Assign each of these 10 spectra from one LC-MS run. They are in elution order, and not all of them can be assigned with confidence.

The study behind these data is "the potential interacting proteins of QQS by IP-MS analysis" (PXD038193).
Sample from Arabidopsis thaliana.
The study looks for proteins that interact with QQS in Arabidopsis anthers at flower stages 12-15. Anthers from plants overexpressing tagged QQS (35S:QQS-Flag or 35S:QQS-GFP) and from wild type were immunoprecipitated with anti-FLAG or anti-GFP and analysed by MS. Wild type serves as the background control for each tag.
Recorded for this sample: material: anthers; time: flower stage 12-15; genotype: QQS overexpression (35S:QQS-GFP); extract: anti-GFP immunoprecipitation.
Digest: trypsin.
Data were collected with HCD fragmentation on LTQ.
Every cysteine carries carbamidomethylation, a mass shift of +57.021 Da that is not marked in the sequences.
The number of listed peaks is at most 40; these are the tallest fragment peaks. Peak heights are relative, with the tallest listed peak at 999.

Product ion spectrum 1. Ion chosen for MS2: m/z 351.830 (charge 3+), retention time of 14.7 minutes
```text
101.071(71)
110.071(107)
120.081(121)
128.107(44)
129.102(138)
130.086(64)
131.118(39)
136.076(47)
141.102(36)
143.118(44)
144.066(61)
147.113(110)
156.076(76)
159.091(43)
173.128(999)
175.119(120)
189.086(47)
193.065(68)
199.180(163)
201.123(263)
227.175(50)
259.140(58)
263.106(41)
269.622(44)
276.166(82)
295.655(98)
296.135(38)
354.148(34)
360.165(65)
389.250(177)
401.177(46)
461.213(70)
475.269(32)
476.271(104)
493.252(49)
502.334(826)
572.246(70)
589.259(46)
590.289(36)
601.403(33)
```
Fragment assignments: 156.076 [y1 +H] | 401.177 [y4 +SSA] | 269.622 [y5^2 +H] | 296.135 [y3-18] | 189.086 [a2] | 110.071 [immonium H] | 159.091 [immonium W]
Peptide: DTLWHSSAH
Match probability: 55%
Other candidates: TEMSEISEK, probability 5%

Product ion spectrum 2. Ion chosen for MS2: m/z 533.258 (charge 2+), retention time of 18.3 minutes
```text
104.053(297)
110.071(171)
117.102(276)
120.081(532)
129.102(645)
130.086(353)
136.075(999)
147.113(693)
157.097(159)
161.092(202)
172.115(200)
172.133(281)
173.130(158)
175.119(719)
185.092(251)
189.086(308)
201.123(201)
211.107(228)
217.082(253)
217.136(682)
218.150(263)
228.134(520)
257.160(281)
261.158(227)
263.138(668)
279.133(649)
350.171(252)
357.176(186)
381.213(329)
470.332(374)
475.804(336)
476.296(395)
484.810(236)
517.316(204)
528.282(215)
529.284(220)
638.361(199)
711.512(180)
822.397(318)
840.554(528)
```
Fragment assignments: none
Peptide: no peptide assigned

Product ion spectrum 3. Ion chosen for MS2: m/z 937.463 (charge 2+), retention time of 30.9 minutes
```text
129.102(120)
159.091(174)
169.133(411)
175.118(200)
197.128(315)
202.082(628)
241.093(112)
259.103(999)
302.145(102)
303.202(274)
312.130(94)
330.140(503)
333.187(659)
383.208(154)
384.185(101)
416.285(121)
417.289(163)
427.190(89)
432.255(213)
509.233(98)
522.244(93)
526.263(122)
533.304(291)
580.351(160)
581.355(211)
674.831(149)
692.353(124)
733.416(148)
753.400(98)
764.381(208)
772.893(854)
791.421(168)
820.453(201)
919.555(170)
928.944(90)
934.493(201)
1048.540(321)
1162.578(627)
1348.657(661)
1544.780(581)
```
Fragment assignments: 175.118 [y1 +R] | 333.187 [y3 +GT] | 432.255 [y4 +V] | 533.304 [y5 +T] | 733.416 [y7 +SL] | 820.453 [y8 +S] | 934.493 [y9 +N] | 1048.540 [y10 +N] | 1162.578 [y11 +N] | 1348.657 [y12 +W] | 674.831 [y12^2] | 1544.780 [y14 +PV] | 772.893 [y14^2] | 202.082 [b2 +NS] | 259.103 [b3 +G] | 330.140 [b4 +A] | 427.190 [b5 +P] | 526.263 [b6 +V] | 764.381 [y14-17^2] | 241.093 [b3-18] | 312.130 [b4-18] | 509.233 [b6-17] | 302.145 [a4] | 928.944 [precursor-17^2] | 169.133 [internal-PV-28] | 197.128 [internal-PV] | 383.208 [internal-PVW] | 159.091 [immonium W]
Peptide: NSGAPVWNNNSSLTVGTR
Match probability: 99%

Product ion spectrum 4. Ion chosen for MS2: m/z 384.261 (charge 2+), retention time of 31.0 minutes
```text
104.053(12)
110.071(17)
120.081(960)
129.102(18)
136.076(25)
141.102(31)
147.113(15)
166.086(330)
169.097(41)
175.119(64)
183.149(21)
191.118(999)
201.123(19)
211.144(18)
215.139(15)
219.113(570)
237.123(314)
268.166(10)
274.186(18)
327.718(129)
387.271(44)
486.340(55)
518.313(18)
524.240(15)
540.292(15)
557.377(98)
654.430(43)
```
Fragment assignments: 175.119 [y1 +R] | 274.186 [y2 +V] | 387.271 [y3 +I] | 486.340 [y4 +V] | 557.377 [y5 +A] | 654.430 [y6 +P] | 327.718 [y6^2] | 211.144 [b2 +LP] | 183.149 [a2]
Peptide: LPAVIVR
Match probability: 90%

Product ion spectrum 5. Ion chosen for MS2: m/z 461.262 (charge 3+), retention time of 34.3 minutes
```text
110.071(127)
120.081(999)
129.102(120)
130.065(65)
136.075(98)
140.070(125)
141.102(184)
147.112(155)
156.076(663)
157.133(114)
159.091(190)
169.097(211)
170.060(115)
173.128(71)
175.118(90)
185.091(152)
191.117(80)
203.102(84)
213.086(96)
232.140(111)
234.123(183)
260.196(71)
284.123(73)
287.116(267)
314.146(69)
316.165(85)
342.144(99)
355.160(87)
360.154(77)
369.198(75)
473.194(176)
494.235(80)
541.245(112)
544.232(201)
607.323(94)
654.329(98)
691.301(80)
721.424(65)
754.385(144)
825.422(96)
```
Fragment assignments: 147.112 [y1 +K] | 721.424 [y6] | 129.102 [y1-18] | 157.133 [a2] | 120.081 [immonium F] | 136.075 [immonium Y]
Peptide: LAEFSISYKPVK
Match probability: 45%

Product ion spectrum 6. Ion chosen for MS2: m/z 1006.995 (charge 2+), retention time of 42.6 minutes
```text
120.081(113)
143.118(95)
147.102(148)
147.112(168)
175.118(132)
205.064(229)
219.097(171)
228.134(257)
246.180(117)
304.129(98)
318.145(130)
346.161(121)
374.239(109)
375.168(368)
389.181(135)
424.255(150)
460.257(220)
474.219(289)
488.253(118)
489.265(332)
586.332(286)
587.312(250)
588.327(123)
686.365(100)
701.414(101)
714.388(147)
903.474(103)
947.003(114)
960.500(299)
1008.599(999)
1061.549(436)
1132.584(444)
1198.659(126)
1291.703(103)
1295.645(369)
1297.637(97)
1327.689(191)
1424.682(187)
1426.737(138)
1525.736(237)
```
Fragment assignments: 147.112 [y1 +K] | 246.180 [y2 +V] | 374.239 [y3 +Q] | 489.265 [y4 +D] | 588.327 [y5 +V] | 701.414 [y6 +L] | 903.474 [y8 +SD] | 960.500 [y9 +G] | 1061.549 [y10 +T] | 1132.584 [y11 +A] | 1295.645 [y12 +Y] | 1424.682 [y13 +E] | 1525.736 [y14 +T] | 228.134 [b3 +AVG] | 375.168 [b4 +M(+15.99)] | 488.253 [b5 +L] | 424.255 [b5-64] | 143.118 [a2] | 460.257 [a5] | 205.064 [internal-GM(+15.99)] | 304.129 [internal-VGM(+15.99)] | 318.145 [internal-GM(+15.99)L]
Peptide: AVGM(+15.99)LTEYATGSDLVDQVK
Match probability: 99%

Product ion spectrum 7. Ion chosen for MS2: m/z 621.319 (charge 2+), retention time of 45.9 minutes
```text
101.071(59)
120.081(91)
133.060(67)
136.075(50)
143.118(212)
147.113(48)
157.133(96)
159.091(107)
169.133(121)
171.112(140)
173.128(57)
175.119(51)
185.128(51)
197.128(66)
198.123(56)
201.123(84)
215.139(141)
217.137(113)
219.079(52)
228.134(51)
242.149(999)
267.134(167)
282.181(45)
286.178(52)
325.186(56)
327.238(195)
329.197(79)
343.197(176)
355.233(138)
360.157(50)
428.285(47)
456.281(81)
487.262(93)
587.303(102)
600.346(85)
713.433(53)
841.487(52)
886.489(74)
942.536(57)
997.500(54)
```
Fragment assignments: 147.113 [y1 +K] | 997.500 [y8] | 360.157 [b3 +LMD] | 217.137 [a2] | 136.075 [immonium Y] | 159.091 [immonium W]
Peptide: LMDVIYSWSK
Match probability: 40%

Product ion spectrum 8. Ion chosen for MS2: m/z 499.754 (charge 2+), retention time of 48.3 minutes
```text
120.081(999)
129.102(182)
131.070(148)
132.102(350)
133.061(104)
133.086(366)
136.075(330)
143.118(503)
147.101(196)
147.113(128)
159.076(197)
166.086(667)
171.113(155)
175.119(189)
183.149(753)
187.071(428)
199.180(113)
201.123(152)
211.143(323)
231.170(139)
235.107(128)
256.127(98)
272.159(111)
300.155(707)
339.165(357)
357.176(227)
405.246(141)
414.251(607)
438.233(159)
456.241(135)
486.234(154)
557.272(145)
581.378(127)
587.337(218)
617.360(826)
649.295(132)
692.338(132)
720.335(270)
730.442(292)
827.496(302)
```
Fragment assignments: 166.086 [y1 +F] | 649.295 [b5] | 720.335 [b6 +A] | 692.338 [a6] | 486.234 [internal-PPYQ] | 557.272 [internal-PPYQA] | 120.081 [immonium F] | 136.075 [immonium Y]
Peptide: YPPYQAIF
Match probability: 60%

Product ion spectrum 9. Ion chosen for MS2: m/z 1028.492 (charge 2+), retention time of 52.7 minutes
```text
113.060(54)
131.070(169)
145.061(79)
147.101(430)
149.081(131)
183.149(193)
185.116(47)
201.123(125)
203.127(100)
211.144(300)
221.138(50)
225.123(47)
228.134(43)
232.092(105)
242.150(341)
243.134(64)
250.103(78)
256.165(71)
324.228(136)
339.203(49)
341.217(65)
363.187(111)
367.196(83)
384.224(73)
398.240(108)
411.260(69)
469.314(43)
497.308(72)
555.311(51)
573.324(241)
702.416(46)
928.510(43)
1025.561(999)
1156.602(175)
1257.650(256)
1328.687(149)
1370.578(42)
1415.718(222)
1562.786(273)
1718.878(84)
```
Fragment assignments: 250.103 [y3 +SGS] | 363.187 [y4 +I] | 573.324 [y6 +PI] | 243.134 [b2 +EL] | 1370.578 [b12] | 145.061 [y2-18] | 232.092 [y3-18] | 555.311 [y6-18] | 225.123 [b2-18]
Peptide: ELLSSYEFNGDDIPIISGS
Match probability: 90%

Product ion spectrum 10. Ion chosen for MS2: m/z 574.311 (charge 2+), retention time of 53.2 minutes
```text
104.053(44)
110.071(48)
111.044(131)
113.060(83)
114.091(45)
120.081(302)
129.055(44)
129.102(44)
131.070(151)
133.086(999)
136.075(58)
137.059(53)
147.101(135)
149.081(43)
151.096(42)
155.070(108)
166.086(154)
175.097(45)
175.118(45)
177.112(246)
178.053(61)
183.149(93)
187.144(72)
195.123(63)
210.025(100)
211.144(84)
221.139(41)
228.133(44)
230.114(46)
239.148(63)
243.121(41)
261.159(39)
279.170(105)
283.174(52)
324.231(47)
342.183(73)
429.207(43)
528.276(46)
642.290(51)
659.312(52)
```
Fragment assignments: 166.086 [y1 +F] | 279.170 [y2 +I] | 429.207 [b5] | 528.276 [b6 +V] | 659.312 [b7 +M] | 261.159 [y2-18] | 642.290 [b7-17] | 104.053 [immonium M] | 120.081 [immonium F]
Peptide: VNSAGVMPIIF
Match probability: 85%